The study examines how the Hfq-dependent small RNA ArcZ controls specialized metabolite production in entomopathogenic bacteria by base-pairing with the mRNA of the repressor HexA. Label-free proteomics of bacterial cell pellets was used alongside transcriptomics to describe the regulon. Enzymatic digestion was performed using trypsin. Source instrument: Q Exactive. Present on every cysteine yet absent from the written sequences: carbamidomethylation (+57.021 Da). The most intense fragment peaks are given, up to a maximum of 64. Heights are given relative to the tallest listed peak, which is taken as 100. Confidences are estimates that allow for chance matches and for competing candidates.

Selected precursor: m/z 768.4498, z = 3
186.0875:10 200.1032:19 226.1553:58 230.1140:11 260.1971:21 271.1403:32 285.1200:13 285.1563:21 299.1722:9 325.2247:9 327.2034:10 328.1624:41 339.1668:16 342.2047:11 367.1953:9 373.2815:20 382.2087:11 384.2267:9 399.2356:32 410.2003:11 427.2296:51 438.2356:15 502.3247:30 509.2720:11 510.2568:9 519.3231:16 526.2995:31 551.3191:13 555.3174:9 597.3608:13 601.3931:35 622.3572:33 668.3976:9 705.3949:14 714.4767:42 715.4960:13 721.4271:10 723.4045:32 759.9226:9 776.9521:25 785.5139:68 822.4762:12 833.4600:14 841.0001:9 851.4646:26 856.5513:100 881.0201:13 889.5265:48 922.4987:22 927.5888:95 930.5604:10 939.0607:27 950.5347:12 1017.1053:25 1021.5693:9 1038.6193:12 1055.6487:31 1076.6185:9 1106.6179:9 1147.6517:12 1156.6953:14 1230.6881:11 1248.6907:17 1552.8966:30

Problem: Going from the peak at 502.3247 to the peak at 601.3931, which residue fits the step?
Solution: The spacing comes out at 99.0684. That corresponds to valine (V), residue mass 99.0684.

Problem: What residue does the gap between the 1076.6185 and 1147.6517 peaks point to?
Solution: The gap comes to 71.0332. The residue that fits is alanine (A), residue mass 71.0371.

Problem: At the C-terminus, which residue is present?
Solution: K (lysine).

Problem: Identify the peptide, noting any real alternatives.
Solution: AAQGVVPKPLDATQAAALVELLK
Estimated probability: 0.99

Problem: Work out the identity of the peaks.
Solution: int(QG) 186.09; int(AQ) 200.10; int(PK) 226.16; int(TQ) 230.11; y2 260.20; b3 271.14; int(QGV) 285.16; int(VPK) 325.22; int(AAAL) 327.20; b4 328.16; int(LVE) 342.20; y3 373.28; int(QGVV) 384.23; a5 399.24; b5-NH3 410.20; b5 427.23; y4 502.32; b6-NH3 509.27; y10-H2O^2 519.32; b6 526.30; int(PKPLD) 551.32; y5 601.39; int(PKPLDA) 622.36; y6 714.48; b16^2 759.92; y15^2 776.95; y7 785.51; y16^2 841.00; y8 856.55; y17-NH3^2 881.02; y17^2 889.53; y9 927.59; y18^2 939.06; y20^2 1017.11; y10-NH3 1038.62; y10 1055.65; b11 1076.62; b12 1147.65; y11 1156.70; b13-H2O 1230.69; b13 1248.69; y15 1552.90

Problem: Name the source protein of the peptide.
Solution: Aconitate hydratase B (acnB, A0A6L9JHQ3), residues 13 to 35.